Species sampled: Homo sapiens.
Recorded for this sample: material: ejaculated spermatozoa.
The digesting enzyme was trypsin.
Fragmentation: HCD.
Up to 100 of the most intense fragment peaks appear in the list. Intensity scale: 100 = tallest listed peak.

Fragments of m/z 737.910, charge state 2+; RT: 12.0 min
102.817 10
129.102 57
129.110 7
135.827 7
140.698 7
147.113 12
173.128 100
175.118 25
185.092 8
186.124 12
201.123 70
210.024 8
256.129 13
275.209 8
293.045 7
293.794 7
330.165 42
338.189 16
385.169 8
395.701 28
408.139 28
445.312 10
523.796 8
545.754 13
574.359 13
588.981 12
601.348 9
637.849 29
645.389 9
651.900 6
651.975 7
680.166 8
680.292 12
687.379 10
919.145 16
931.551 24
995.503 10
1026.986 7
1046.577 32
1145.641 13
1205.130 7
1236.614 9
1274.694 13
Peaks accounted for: 129.102: y1-18, 147.113: y1, 173.128: a2, 186.124: int(GK), 201.123: b2, 275.209: y2, 330.165: b3, 445.312: y4, 523.796: y10^2, 574.359: y5, 637.849: y12^2, 645.389: y6, 687.379: y13^2, 931.551: y9, 1046.577: y10, 1145.641: y11, 1274.694: y12
Possible identities:
#1 TVEVDSKAAEIGKK [confident, 99%]
Molecular formula: C63H111N17O23 | Share of listed intensity explained: 61% | Bonds covered: 10 of 13 | Neutral mass: 1473.805 Da